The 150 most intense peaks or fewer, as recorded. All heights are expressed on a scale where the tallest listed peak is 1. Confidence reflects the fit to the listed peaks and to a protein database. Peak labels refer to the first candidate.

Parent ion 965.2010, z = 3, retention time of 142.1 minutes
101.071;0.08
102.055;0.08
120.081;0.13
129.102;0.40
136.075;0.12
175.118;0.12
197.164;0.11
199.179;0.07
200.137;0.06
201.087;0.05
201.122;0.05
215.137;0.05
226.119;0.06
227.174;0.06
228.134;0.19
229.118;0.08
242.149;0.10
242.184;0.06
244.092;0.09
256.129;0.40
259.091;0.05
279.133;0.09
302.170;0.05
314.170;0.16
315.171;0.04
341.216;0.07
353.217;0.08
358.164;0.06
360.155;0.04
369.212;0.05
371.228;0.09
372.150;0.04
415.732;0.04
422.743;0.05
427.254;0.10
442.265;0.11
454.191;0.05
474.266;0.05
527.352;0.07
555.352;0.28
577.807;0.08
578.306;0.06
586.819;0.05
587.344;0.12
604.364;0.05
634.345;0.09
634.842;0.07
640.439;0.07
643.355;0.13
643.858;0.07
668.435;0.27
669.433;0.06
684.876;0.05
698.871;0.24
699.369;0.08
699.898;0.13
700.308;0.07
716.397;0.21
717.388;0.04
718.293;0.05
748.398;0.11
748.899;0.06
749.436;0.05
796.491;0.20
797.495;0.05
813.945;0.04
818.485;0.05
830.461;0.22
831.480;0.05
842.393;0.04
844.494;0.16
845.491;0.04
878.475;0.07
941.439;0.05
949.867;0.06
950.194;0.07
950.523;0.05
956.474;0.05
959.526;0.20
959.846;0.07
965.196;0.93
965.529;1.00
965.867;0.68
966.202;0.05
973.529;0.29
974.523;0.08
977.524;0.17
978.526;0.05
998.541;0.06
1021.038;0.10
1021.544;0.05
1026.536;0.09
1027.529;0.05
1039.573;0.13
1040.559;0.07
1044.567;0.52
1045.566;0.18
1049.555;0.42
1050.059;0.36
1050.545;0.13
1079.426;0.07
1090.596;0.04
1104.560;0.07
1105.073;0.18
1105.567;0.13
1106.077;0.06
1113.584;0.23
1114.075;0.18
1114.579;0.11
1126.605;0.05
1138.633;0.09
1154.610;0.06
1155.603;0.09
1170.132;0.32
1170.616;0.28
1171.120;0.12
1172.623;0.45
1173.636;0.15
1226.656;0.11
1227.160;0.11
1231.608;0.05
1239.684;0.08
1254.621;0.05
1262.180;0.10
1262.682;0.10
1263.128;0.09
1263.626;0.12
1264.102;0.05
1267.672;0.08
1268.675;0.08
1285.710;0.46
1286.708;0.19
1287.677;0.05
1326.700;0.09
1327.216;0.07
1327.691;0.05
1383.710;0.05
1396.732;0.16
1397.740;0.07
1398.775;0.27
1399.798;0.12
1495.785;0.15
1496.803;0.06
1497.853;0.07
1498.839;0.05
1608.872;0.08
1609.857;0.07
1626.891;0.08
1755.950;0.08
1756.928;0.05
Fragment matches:
101.071 immonium Q
102.055 immonium E
175.118 y1
199.179 internal-LL-CO
201.087 internal-EA
201.122 internal-EV-CO
227.174 internal-LL
229.118 internal-EV
242.149 internal-LQ
242.184 b2
244.092 internal-GGE
259.091 internal-EE
314.170 internal-LEA
315.171 internal-LEA 13C
353.217 b3-H2O
371.228 b3
372.150 internal-QGGE
422.743 y7^2+
427.254 b8^2+
442.265 b4
474.266 y4
527.352 a5
555.352 b5
577.807 y10-H2O^2+
578.306 y10-H2O^2+ 13C
586.819 y10^2+
587.344 y5
634.345 b12^2+
634.842 b12^2+ 13C
640.439 a6
643.355 y11^2+
643.858 y11^2+ 13C
668.435 b6
669.433 b6 13C
698.871 b13^2+
699.369 b13^2+ 13C
699.898 y12^2+
716.397 y6
748.398 b14^2+
748.899 b14^2+ 13C
749.436 y13^2+
796.491 b7
797.495 b7 13C
813.945 y14^2+
844.494 y7
845.491 y7 13C
878.475 y15^2+
959.526 precursor-NH3^3+
965.196 precursor^3+
965.529 precursor^3+ 13C
965.867 precursor^3+ 13C2
966.202 precursor^3+ 13C3
973.529 y8
1021.038 y18^2+
1021.544 y18^2+ 13C
1026.536 y9-H2O
1039.573 b10
1040.559 y19-H2O^2+
1044.567 y9
1045.566 y9 13C
1049.555 y19^2+
1050.059 y19^2+ 13C
1104.560 y20-H2O^2+
1105.073 y20-NH3^2+
1105.567 y20-NH3^2+ 13C
1106.077 y20-NH3^2+ 13C2
1113.584 y20^2+
1138.633 b11
1154.610 y10-H2O
1155.603 y10-NH3
1170.132 y21^2+
1172.623 y10
1173.636 y10 13C
1226.656 y22^2+
1227.160 y22^2+ 13C
1239.684 a12
1262.180 y23^2+
1262.682 y23^2+ 13C
1267.672 b12
1268.675 b12 13C
1285.710 y11
1286.708 y11 13C
1326.700 y24^2+
1396.732 b13
1397.740 b13 13C
1398.775 y12
1495.785 b14
1497.853 y13
1608.872 b15
1626.891 y14
1755.950 y15
Top candidate: KLEALLQGGEVEEVILQAEKELS[+27.9949]LAR (85%); or something unlisted (15%)
Formula: C127H217N33O43
Monoisotopic mass: 2892.5808 Da
Precursor error: +0.1 ppm
Bonds covered: 21 of 25
Measured neutral mass: 2892.581 Da
Stretches of unproven order: K1-L2, G9-E10, S23-A25

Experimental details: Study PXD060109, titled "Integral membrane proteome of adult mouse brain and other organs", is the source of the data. This sample is of Mus musculus origin. Conditions of this sample: genotype: wild type; material: heart; extract: integral membrane fraction (carbonate-extracted); time: adult. Peptides were produced with trypsin as the protease.